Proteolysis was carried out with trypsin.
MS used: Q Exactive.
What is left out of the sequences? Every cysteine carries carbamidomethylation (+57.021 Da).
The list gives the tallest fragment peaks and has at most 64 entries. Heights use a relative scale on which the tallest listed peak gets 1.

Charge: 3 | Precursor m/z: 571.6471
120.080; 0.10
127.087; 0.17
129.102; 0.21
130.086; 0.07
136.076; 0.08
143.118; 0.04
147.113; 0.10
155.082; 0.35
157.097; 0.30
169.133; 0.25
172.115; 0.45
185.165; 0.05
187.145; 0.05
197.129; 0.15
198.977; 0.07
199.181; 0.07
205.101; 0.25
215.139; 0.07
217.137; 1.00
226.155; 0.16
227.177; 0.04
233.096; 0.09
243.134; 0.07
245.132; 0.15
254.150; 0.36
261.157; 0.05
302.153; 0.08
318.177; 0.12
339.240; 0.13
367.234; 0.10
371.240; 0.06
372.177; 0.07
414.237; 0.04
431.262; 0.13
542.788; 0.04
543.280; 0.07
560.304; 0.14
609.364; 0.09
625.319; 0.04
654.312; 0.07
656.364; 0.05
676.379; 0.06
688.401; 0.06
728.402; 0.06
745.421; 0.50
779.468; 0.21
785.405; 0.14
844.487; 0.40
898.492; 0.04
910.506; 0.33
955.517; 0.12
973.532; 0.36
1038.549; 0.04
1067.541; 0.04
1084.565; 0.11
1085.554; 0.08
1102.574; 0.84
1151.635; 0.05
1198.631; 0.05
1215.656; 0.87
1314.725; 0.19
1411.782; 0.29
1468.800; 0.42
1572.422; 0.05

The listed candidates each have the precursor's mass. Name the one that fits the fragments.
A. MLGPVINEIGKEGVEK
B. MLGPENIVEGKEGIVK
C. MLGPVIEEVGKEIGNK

C, peptide MLGPVIEEVGKEIGNK. Series b and y, matched ions: 8 for A, 6 for B and 16 for C.

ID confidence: secure, 99%
Identified fragments: y1 at 147.113, y2 at 261.157, y3 at 318.177, y4 at 431.262, y5 at 560.304, y6 at 688.401, y7 at 745.421, y8 at 844.487, y9 at 973.532, y10 at 1102.574, y11 at 1215.656, y12 at 1314.725, y13 at 1411.782, y14 at 1468.800, b2 at 245.132, b3 at 302.153, y1-18 at 129.102, y1-17 at 130.086, y4-17 at 414.237, y5-17 at 543.280, y9-18 at 955.517, y10-18 at 1084.565, y10-17 at 1085.554, y10-18^2 at 542.788, y11-17 at 1198.631, a2 at 217.137, GP-28 internal at 127.087, GP internal at 155.082, VG internal at 157.097, PV-28 internal at 169.133, PV internal at 197.129, IE-28 internal at 215.139, IE internal at 243.134, GPV internal at 254.150, LGPV internal at 367.234, IEE internal at 372.177